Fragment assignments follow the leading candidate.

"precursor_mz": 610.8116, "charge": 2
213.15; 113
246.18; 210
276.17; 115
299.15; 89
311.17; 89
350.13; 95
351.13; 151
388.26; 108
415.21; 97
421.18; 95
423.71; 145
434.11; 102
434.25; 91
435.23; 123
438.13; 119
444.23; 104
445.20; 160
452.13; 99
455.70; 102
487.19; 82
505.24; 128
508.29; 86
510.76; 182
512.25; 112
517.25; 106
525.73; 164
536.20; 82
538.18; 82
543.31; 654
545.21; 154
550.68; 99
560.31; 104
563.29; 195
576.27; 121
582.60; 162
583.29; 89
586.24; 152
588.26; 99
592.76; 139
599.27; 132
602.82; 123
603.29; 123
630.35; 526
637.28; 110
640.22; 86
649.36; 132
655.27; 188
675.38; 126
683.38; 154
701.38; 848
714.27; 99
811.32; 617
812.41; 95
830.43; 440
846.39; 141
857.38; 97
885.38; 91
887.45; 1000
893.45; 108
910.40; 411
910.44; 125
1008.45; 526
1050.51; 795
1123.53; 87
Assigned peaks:
ion	m/z
y_2	246.18
y_5	543.31
y_6	630.35
y_7	701.38
y_8	830.43
y_9	887.45
y_9^2	444.23
y_10	1050.51
b_9	846.39
y_7-H2O	683.38
y_8-H2O	812.41
y_10-NH3^2	517.25
Suggested sequence: GIYGEASPAEVK (prob. 0.99)
Formula: C54H85N13O19; Precursor mass error: +0.1 ppm; Bond coverage: 8 of 11; Source protein: DUF1178 domain-containing protein (CCNA_00870, A0A0H3C6Q1); Taxon: Caulobacter vibrioides; Neutral mass: 1219.609 Da

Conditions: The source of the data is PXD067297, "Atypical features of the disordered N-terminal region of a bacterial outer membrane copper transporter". Material from Caulobacter vibrioides NA1000 was analysed. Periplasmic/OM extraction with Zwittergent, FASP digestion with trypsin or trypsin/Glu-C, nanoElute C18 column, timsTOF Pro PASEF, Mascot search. Proteolytic enzyme: trypsin. Source instrument: timsTOF Pro.